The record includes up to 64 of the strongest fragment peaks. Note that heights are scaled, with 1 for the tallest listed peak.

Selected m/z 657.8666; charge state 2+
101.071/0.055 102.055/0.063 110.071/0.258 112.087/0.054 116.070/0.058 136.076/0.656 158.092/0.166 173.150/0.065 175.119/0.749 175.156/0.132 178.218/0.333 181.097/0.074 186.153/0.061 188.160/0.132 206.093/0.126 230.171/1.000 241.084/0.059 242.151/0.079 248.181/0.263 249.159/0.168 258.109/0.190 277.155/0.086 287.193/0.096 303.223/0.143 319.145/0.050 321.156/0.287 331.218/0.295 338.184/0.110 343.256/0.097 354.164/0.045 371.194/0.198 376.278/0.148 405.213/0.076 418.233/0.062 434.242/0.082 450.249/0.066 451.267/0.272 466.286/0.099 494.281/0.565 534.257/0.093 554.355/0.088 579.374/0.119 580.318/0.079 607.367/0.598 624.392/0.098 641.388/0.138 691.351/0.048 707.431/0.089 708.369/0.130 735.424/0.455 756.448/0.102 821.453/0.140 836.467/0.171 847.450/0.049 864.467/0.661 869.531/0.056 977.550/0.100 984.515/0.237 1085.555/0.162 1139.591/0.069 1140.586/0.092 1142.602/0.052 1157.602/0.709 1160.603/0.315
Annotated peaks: 175.12 [y1 +R] | 338.18 [y2 +Y] | 451.27 [y3 +L] | 708.37 [y5 +QE] | 821.45 [y6 +I] | 984.52 [y7 +Y] | 331.22 [b1 +(tmt)-T] | 494.28 [b2 +Y] | 607.37 [b3 +I] | 735.42 [b4 +Q] | 864.47 [b5 +E] | 977.55 [b6 +L] | 158.09 [y1-NH3] | 321.16 [y2-NH3] | 434.24 [y3-NH3] | 303.22 [a1] | 466.29 [a2] | 579.37 [a3] | 707.43 [a4] | 836.47 [a5] | 242.15 [int IQ] | 249.16 [int YI-CO] | 258.11 [int QE] | 277.16 [int YI] | 371.19 [int IQE] | 405.21 [int YIQ] | 534.26 [int YIQE] | 101.07 [imm. Q] | 102.06 [imm. E] | 112.09 [imm. R-NH3] | 136.08 [imm. Y] | 230.17 [tag ion]
Peptide matches:
  (tmt)-TYIQELYR [confident]
Modifications: a TMT 6/10/11-plex tag on the N-terminus | Molecular formula: C58[13C]4H96N13[15N]O17 | Theoretical neutral mass: 1313.7182 Da | Precursor mass error: +0.3 ppm | Matched intensity: 66% | Cleavages seen: 7 of 7 | From protein: Smoothelin-like protein 1 (Smtnl1, Q99LM3) | Residues: 439-446 | Protein's organism: Mus musculus | Termini: one end was not made by the enzyme

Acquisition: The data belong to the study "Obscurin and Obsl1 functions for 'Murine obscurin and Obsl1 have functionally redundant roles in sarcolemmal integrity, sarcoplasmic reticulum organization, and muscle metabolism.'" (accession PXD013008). The sample was obtained from Mus musculus. Conditions of this sample: run type: fraction series; material: soleus muscle. Proteolysis: trypsin. Tandem mass spectra were obtained on LTQ Orbitrap Elite by means of HCD fragmentation.